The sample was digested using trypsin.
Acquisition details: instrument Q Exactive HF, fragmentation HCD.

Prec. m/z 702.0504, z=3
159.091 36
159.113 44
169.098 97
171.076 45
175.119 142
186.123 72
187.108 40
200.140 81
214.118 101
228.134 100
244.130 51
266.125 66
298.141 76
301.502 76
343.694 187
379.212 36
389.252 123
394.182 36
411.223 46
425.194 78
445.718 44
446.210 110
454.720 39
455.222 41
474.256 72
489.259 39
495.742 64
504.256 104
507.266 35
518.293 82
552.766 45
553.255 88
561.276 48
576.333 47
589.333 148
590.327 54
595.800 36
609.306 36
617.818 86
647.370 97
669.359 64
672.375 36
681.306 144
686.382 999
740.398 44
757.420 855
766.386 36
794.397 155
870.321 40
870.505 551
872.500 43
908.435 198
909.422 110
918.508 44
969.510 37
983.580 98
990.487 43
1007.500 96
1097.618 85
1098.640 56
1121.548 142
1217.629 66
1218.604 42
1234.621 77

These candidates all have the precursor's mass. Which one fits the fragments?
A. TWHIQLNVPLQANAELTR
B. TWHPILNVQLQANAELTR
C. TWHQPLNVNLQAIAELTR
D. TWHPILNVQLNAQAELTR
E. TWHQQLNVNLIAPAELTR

It is E, TWHQQLNVNLIAPAELTR. Matches (b and y ions) = 5 for A, 5 for B, 6 for C, 5 for D and 23 for E.

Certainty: 99%
Fragment annotation: 159.091 is immonium W | 169.098 is internal AP | 175.119 is y1 | 186.123 is y3-H2O^2 | 200.140 is internal LN-CO | 214.118 is internal NV | 228.134 is internal LN | 266.125 is internal HQ | 298.141 is internal PAE | 343.694 is y6^2 | 379.212 is y7^2 | 389.252 is y3 | 394.182 is internal HQQ | 411.223 is internal PAEL | 425.194 is b3 | 445.718 is b7-H2O^2 | 446.210 is b7-NH3^2 | 454.720 is b7^2 | 455.222 is b7^2 13C | 495.742 is b8-NH3^2 | 504.256 is b8^2 | 507.266 is internal HQQL | 518.293 is y4 | 552.766 is b9-NH3^2 | 553.255 is b4 | 561.276 is b9^2 | 589.333 is y5 | 609.306 is b10-NH3^2 | 617.818 is b10^2 | 647.370 is y12-NH3^2 | 669.359 is y6-NH3 | 681.306 is b5 | 686.382 is y6 | 740.398 is y7-NH3 | 757.420 is y7 | 794.397 is b6 | 870.505 is y8 | 908.435 is b7 | 983.580 is y9 | 990.487 is b8-NH3 | 1007.500 is b8 | 1097.618 is y10 | 1121.548 is b9 | 1217.629 is b10-NH3 | 1234.621 is b10